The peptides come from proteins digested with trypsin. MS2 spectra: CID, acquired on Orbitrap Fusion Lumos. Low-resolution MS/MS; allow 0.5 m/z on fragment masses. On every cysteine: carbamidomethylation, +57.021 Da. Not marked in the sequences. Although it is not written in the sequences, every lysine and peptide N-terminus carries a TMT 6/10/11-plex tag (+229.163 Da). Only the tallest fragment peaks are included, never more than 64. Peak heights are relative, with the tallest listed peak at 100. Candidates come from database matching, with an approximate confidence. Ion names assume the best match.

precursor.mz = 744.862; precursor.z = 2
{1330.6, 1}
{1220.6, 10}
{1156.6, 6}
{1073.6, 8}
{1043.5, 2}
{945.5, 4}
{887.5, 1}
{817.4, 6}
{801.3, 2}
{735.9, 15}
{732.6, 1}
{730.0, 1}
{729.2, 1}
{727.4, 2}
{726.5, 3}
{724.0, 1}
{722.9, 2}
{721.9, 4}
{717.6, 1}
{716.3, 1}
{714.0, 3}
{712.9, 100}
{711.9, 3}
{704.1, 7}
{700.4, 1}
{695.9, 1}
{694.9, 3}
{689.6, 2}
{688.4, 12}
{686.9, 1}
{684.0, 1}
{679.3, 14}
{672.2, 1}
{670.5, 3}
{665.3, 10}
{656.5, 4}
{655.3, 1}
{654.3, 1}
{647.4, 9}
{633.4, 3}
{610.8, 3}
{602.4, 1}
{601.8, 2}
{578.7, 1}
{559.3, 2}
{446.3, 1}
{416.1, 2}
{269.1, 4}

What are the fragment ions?
precursor-H2O++	735.9
b9++	679.3
b4	688.4
b8	1220.6
b7	1073.6
b5	817.4
b6	945.5
y2	269.1
y6	801.3
y3	416.1

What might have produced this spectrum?
1) SELEEQQM(+15.99)HL (99%)

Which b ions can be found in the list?
b4, b5, b6, b7, b8 and b9.

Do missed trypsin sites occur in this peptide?
None.

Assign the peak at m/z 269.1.
Peak m/z 269.1 -> y2: the last 2 residues (HL), charge 1+.

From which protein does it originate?
Cytoplasmic dynein 1 heavy chain 1 (Dync1h1, P38650), residues 3190 to 3199 (shared; other genes: 1).